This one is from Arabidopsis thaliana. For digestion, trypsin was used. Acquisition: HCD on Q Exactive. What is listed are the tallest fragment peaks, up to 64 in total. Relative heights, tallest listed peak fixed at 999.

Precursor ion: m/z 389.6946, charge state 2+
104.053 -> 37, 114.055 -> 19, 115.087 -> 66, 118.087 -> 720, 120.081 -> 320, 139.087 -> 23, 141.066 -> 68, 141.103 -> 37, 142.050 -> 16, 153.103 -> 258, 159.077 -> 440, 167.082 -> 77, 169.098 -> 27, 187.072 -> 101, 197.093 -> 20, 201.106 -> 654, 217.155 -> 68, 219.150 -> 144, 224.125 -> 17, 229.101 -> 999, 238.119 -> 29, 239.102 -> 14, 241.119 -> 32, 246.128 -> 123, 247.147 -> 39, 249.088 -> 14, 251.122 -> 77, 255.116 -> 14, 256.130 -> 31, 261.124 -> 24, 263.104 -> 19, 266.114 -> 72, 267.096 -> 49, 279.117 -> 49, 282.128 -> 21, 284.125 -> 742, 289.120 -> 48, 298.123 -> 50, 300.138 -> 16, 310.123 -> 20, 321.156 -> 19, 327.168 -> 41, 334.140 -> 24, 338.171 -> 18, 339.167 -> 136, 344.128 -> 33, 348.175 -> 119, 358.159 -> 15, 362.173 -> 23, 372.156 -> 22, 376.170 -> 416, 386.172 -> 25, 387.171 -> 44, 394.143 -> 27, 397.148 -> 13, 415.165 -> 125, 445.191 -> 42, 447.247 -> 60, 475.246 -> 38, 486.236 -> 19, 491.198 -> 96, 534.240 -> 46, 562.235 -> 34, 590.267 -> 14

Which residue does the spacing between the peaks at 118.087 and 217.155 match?
The two peaks differ by 99.068; this matches valine (V), residue mass 99.068.

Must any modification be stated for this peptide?
No.

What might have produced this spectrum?
#1 DAPMFVV | probable, 95%

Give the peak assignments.
104.053 = immonium M; 118.087 = y1; 120.081 = immonium F; 159.077 = a2; 187.072 = b2; 217.155 = y2; 256.130 = a3; 266.114 = b3-H2O; 284.125 = b3; 300.138 = int APM; 376.170 = int PMF; 387.171 = a4; 415.165 = b4; 534.240 = a5; 562.235 = b5

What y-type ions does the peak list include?
y1 and y2.

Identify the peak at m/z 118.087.
m/z: 118.087 | Ion: y1 | Description: the last residue (V), charge 1+

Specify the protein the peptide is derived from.
Glyceraldehyde-3-phosphate dehydrogenase GAPC2, cytosolic (GAPC2, Q9FX54), residues 131 to 137 (shared; other genes: 12).

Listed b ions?
b2, b3, b4 and b5.